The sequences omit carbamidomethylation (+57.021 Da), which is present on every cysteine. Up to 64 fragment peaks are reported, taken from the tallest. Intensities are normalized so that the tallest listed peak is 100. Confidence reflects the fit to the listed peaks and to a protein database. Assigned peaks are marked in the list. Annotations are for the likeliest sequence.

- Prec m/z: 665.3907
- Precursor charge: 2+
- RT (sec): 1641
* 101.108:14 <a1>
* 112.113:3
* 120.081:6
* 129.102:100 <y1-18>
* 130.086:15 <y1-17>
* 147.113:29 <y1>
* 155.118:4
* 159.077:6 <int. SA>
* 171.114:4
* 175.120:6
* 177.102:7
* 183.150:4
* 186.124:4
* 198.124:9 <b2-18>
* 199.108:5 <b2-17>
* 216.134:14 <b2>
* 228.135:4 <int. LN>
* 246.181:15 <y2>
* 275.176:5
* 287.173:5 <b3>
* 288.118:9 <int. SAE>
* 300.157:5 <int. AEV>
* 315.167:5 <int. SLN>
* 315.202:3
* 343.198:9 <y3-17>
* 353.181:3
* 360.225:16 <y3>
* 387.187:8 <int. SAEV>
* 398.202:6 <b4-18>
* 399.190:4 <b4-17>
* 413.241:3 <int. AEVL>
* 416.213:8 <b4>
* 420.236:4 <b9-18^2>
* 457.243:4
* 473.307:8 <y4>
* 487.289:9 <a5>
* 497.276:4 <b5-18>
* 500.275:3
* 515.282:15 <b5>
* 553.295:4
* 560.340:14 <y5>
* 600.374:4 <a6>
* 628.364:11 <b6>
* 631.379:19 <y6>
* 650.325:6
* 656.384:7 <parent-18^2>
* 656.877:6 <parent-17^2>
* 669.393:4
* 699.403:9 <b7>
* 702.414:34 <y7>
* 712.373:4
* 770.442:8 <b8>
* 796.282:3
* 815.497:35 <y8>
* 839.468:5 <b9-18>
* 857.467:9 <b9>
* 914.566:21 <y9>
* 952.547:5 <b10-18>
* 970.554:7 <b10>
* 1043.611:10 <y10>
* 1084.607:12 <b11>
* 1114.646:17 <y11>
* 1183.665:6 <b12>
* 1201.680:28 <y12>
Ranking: {"KSAEVLAASLNVK": "secure"}
Theoretical neutral mass: 1328.7664 Da | Precursor mass error: +0.4 ppm | Share of listed intensity explained: 88% | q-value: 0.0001 | Source protein: 28 kDa outer membrane protein (MXAN_7203, Q1CWA7) | Observed mass: 1328.767 Da

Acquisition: Source species: Myxococcus xanthus DK 1622. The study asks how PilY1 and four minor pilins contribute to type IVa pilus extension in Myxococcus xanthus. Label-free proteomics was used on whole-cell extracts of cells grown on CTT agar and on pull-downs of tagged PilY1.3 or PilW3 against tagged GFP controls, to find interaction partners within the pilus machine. Sample details: strain: DK1622 derivative. Proteins were cut into peptides with trypsin. The instrument used was Q Exactive.